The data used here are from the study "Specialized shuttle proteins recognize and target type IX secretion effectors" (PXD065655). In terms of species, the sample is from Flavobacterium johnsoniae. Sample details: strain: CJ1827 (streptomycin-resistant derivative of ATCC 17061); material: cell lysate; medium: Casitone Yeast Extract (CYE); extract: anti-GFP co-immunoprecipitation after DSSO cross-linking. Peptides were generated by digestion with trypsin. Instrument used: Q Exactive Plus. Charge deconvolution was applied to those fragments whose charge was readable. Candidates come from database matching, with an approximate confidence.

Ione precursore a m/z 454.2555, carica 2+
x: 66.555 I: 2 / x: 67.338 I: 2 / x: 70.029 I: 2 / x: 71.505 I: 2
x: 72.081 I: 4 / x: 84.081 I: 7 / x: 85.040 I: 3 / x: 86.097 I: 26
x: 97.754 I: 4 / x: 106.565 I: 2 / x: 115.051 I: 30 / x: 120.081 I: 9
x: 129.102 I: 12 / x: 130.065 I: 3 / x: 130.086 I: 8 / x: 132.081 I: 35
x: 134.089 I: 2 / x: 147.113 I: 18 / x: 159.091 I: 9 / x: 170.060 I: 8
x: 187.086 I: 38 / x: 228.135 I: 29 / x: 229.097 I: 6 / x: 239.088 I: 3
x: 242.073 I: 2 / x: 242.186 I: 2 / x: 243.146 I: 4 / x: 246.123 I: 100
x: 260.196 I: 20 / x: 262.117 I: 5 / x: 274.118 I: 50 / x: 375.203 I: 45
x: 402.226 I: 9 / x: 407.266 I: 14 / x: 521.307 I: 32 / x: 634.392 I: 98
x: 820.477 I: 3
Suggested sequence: SWINFLK [0.99]
Mods: none | Monoisotopic mass: 906.4963 Da | Precursor mass error: +0.1 ppm | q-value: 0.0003 | Precursor neutral mass: 906.496 Da
Fragment ions:
K-NH3 immonium	84.08
L/I immonium	86.10
F immonium	120.08
y1-H2O	129.10
y1-NH3	130.09
y1	147.11
W immonium	159.09
int. IN	228.14
y2-H2O	242.19
a2	246.12
y2	260.20
int. NF	262.12
b2	274.12
int. INF	375.20
y6-NH3 2+	402.23
y3	407.27
y4	521.31
y5	634.39
y6	820.48